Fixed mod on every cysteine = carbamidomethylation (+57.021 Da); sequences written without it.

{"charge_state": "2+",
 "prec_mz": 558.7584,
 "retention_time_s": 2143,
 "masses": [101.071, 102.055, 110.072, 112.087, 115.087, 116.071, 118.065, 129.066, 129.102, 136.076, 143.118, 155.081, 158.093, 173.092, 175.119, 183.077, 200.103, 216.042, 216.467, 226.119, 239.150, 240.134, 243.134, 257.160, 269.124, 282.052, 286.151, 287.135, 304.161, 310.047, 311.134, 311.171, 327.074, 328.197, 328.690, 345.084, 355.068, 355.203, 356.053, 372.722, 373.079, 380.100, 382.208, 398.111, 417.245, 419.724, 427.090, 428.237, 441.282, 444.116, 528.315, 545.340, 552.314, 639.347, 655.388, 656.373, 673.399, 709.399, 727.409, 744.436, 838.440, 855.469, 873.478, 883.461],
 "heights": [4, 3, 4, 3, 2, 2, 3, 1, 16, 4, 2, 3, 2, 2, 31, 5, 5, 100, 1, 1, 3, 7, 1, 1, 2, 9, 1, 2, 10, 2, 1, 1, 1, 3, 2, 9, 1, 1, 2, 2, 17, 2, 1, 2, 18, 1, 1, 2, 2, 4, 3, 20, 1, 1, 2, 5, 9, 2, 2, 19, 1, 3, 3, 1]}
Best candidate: Y[Phospho]EAQKLER, probability 0.99
Precursor mass error: +0.9 ppm; Matched intensity: 78%; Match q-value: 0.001; Source protein: Cytosolic acyl coenzyme A thioester hydrolase (Acot7, Q91V12); Location: 195-202; Taxon: Mus musculus; Neutral mass: 1115.502 Da; Residues the ladder does not order: none
Assigned peaks: 175.119 -> y1 | 304.161 -> y2 | 417.245 -> y3 | 545.340 -> y4 | 673.399 -> y5 | 744.436 -> y6 | 372.722 -> y6^2+ | 873.478 -> y7 | 373.079 -> b2 | 444.116 -> b3 | 158.093 -> y1-17 | 286.151 -> y2-18 | 287.135 -> y2-17 | 528.315 -> y4-17 | 655.388 -> y5-18 | 656.373 -> y5-17 | 328.197 -> y5-18^2+ | 328.690 -> y5-17^2+ | 727.409 -> y6-17 | 855.469 -> y7-18 | 428.237 -> y7-18^2+ | 355.068 -> b2-18 | 216.042 -> a1 | 345.084 -> a2 | 200.103 -> int(AQ) | 243.134 -> int(LE) | 257.160 -> int(QK) | 441.282 -> int(AQKL) | 101.071 -> imm. Q | 102.055 -> imm. E | 112.087 -> imm. R-17 | 136.076 -> imm. Y

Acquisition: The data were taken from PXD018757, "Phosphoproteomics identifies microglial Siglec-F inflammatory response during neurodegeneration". The material is from Mus musculus. Recorded for this sample: method: TMT labelled, phosphopeptide enrichment, LC-MS/MS; extract: phosphotyrosine enrichment. The proteins underwent trypsin digestion. Fragmentation was carried out by HCD.